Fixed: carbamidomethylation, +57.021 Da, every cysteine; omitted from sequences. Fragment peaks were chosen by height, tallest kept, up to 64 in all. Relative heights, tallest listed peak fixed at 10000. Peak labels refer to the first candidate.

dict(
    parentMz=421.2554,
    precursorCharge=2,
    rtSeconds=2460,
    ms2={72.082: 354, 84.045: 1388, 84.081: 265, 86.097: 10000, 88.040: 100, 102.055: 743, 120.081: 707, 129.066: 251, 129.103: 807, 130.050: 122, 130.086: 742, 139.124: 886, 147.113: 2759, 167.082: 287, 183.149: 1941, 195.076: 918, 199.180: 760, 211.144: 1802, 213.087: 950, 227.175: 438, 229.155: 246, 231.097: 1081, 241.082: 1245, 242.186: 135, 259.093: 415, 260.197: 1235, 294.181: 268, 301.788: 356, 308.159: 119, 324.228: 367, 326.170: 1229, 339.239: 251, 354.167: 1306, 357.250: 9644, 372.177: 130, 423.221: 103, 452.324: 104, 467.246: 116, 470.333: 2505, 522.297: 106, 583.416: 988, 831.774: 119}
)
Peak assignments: 84.045 [immonium E-H2O], 84.081 [immonium K-NH3], 86.097 [immonium L/I], 102.055 [a1], 129.103 [y1-H2O], 130.086 [y1-NH3], 147.113 [y1], 183.149 [LP-CO internal], 199.180 [IL-CO internal], 211.144 [LP internal], 227.175 [IL internal], 231.097 [a2], 241.082 [b2-H2O], 242.186 [y2-H2O], 259.093 [b2], 260.197 [y2], 324.228 [ILP internal], 339.239 [y3-H2O], 354.167 [b3-H2O], 357.250 [y3], 372.177 [b3], 452.324 [y4-H2O], 467.246 [b4-H2O], 470.333 [y4], 583.416 [y5]
Peptide call: EEILPLK (very high, 99%)
Calculated mass: 840.4957 Da; Precursor mass error: +0.7 ppm; Share of listed intensity explained: 85%; Protein: acetyl-CoA C-acyltransferase (SMACR_03432, A0A8S8ZM99); Location: 218-224; Organism: Sordaria macrospora

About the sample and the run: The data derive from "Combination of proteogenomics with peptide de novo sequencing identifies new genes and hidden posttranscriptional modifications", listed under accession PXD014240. Species: Sordaria macrospora. Sample details: strain: R19027 (wild type); genotype: wild type; genome: PRJNA391581; material: mycelium; time: 7 days; medium: BMM liquid medium; method: trypsin digestion, pH 8. The proteins underwent trypsin digestion.